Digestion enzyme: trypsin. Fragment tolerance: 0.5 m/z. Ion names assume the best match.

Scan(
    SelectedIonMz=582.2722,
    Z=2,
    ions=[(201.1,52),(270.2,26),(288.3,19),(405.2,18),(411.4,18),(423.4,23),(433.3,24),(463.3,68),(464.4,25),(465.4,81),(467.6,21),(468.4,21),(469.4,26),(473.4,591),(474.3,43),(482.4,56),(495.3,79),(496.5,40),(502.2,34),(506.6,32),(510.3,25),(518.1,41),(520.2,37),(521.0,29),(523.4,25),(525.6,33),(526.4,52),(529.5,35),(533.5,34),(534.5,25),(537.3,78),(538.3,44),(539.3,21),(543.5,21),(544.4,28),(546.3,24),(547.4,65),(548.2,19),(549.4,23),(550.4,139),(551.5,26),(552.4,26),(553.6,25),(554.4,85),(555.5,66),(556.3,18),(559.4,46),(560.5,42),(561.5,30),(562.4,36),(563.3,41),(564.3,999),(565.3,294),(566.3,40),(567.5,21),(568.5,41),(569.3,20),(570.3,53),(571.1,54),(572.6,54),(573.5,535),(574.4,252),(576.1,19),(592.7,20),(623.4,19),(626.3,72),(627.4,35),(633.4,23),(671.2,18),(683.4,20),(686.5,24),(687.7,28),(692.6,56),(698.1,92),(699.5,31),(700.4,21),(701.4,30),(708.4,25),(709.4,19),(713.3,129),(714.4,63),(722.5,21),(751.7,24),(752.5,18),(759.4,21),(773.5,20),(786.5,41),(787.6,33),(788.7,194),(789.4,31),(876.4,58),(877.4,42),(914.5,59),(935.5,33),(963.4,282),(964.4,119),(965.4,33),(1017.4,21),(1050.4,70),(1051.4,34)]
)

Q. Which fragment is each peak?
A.
463.3 y(4)+
626.3 y(5)+
713.3 y(6)+
876.4 y(7)+
963.4 y(8)+
1050.4 y(9)+
201.1 b(2)+
701.4 b(6)+
1017.4 b(9)+
473.4 y(8)-H2O++
270.2 b(3)-H2O+
433.3 b(4)-H2O+
683.4 b(6)-H2O+
573.5 precursor-H2O++
464.4 y(4)+ isotope
627.4 y(5)+ isotope
714.4 y(6)+ isotope
877.4 y(7)+ isotope
964.4 y(8)+ isotope
1051.4 y(9)+ isotope

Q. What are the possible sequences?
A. ISSYSYGMQK
Confidence in the match: 0.99

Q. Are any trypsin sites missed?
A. No site was missed.